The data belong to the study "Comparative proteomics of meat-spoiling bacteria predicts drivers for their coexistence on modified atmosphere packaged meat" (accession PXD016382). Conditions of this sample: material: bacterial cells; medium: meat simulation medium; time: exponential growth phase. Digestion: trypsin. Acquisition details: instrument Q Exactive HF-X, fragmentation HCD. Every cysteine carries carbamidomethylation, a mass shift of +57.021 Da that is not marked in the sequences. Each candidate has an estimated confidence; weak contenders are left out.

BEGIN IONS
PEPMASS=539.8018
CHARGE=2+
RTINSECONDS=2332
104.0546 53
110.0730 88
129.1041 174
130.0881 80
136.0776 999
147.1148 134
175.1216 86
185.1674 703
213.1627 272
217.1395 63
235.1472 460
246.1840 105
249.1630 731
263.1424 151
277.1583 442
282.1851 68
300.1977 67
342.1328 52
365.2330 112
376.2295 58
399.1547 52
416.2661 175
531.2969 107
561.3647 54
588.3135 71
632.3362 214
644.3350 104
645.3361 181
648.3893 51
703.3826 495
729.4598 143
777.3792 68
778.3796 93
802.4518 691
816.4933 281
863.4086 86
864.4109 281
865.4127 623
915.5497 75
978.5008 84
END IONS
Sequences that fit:
#1 YLVATDVAAR, probability 90%
Chemical formula: C48H79N13O15
Calculated mass: 1077.5819 Da
Error: +6.7 ppm
Intensity explained: 59%
Backbone bonds with an ion: 7 of 9
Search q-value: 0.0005
Measured neutral mass: 1077.589 Da
Stretches of unproven order: V7-A9
Interpreted peaks: 175.12 [y1 +R], 416.27 [y4 +VAA], 531.30 [y5 +D], 632.34 [y6 +T], 703.38 [y7 +A], 802.45 [y8 +V], 915.55 [y9 +L], 277.16 [b2 +YL], 376.23 [b3 +V], 645.34 [b6-H2O], 249.16 [a2], 185.17 [int. LV-CO], 213.16 [int. LV], 136.08 [Imm-Y]